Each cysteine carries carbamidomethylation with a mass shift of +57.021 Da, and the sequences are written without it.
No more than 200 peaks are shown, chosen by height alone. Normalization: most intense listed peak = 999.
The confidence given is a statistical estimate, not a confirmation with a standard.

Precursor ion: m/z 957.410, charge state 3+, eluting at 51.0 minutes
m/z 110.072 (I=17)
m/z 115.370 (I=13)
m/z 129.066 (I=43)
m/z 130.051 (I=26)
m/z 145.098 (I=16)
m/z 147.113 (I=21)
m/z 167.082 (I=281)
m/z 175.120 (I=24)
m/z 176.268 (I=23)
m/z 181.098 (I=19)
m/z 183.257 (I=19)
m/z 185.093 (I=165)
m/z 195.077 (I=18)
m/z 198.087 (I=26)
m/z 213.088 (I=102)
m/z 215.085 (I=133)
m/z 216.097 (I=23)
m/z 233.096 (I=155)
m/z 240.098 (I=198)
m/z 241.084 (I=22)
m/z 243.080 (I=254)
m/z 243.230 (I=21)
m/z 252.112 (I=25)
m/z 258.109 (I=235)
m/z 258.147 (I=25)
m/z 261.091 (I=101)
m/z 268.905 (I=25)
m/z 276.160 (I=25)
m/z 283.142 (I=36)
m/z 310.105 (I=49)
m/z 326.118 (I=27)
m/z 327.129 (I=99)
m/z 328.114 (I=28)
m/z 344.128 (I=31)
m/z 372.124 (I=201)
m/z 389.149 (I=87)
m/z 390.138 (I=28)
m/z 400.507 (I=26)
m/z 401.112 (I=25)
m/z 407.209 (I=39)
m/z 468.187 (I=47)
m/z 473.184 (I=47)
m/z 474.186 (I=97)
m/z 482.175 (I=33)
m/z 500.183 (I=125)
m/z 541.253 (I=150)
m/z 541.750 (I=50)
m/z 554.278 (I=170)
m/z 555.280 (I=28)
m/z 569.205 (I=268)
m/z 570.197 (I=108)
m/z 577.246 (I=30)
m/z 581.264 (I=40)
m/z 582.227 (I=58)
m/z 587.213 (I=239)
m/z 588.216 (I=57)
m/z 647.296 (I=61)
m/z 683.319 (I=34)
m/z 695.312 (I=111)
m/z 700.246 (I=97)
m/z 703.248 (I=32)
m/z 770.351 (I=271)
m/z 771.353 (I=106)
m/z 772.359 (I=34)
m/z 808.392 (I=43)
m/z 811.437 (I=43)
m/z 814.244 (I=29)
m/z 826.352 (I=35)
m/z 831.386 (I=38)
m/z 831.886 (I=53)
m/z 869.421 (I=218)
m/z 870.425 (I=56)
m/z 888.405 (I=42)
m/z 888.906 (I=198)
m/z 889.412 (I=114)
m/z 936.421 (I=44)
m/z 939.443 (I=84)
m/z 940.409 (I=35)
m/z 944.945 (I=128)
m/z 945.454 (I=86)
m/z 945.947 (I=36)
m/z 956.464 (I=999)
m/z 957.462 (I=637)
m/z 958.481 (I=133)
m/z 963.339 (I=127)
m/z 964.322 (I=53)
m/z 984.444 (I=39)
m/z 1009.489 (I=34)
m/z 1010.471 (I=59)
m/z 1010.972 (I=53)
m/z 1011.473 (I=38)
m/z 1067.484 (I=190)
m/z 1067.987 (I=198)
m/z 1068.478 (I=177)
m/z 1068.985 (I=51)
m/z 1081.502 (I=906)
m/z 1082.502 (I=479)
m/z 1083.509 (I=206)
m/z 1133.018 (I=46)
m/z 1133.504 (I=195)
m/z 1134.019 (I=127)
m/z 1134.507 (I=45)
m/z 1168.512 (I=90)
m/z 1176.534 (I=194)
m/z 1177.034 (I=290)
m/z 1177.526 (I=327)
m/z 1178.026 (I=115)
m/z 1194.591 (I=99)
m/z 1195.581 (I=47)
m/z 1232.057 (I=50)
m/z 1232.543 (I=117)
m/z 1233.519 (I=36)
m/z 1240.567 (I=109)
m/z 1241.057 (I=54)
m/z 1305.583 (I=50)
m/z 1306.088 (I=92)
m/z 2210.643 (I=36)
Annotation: 175.12 [y1 +R]; 407.21 [y3 +MT]; 554.28 [y4 +F]; 683.32 [y5 +E]; 770.35 [y6 +S]; 869.42 [y7 +V]; 984.44 [y8 +D]; 1081.50 [y9 +P]; 541.25 [y9++]; 1194.59 [y10 +L]; 831.39 [y14++]; 888.41 [y15++ +N]; 944.95 [y16++ +L]; 1010.47 [y17++ +M]; 1067.48 [y18++ +N]; 1133.02 [y19++ +M]; 1176.53 [y20++ +S]; 1240.57 [y21++ +Q]; 261.09 [b2 +EM]; 390.14 [b3 +E]; 936.42 [y16-NH3++]; 1232.06 [y21-NH3++]; 243.08 [b2-H2O]; 372.12 [b3-H2O]; 500.18 [b4-H2O]; 587.21 [b5-H2O]; 963.34 [b8-H2O]; 964.32 [b8-NH3]; 233.10 [a2]; 185.09 [internal PD-CO]; 198.09 [internal QS-H2O]; 213.09 [internal PD]; 216.10 [internal QS]; 240.10 [internal EQ-H2O]; 252.11 [internal NH]; 258.11 [internal EQ]; 389.15 [internal MEQ]; 468.19 [internal SNHE]; 110.07 [imm(H)]; 541.75 [y9++ isotope]; 555.28 [y4 isotope]; 588.22 [b5-H2O isotope]; 771.35 [y6 isotope]; 772.36 [y6 2nd isotope]; 831.89 [y14++ isotope]; 870.43 [y7 isotope]; 888.91 [y15++ isotope]; 889.41 [y15++ 2nd isotope]; 945.45 [y16++ isotope]; 945.95 [y16++ 2nd isotope]; 1010.97 [y17++ isotope]; 1011.47 [y17++ 2nd isotope]; 1067.99 [y18++ isotope]; 1082.50 [y9 isotope]; 1083.51 [y9 2nd isotope]; 1177.03 [y20++ isotope]; 1177.53 [y20++ 2nd isotope]; 1178.03 [y20++ 3rd isotope]
Proposed peptide: EMEQSMNMLNSNHELPDVSEFMTR picked at isotope +1, 85%
Calculated mass: 2868.2187 Da
Cleavages seen: 18 of 23
Protein: Endoplasmic reticulum membrane protein complex subunit 7 (EMC7, Q9NPA0)
Position in protein: 193-216
Taxon: Homo sapiens
Residues the ladder does not order: E1-M2, S11-E14, M22-T23

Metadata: The sample is from Homo sapiens. The protease here was trypsin. Fragmentation | HCD.